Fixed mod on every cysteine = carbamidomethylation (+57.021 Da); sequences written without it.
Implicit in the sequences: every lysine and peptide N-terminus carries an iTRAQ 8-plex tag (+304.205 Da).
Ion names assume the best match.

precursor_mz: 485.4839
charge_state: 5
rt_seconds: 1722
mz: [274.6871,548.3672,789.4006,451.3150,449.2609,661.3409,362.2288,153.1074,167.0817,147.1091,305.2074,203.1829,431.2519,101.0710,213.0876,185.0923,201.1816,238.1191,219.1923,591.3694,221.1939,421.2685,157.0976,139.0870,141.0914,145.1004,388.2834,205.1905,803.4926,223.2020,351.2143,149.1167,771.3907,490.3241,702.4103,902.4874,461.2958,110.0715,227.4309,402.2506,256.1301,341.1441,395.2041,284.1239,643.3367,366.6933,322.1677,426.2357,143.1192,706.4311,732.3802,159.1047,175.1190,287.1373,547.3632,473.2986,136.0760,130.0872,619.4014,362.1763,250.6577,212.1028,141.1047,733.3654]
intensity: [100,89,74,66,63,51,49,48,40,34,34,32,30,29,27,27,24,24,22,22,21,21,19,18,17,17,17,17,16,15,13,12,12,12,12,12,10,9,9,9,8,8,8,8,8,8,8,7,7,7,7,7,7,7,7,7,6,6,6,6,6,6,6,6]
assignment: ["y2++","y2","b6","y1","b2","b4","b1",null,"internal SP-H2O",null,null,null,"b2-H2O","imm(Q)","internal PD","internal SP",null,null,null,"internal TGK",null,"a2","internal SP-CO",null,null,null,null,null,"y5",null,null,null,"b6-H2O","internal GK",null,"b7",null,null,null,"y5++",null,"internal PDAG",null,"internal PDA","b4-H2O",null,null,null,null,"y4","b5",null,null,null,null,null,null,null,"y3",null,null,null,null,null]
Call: GSPDAGLQTGKPSAPK
Match confidence: very strong
Calculated mass: 2422.3948 Da; Precursor mass error: -4.8 ppm; Explained intensity: 61%; Residues whose order the peaks leave open: P3-D4, Q8-K11

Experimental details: Derived from Capra hircus. Conditions of this sample: strain: Anhui white goat; material: ovary; itraq mix: prepubertal and pubertal ovaries. Cleavage enzyme: trypsin. The experiment used Q Exactive HF as its mass spectrometer.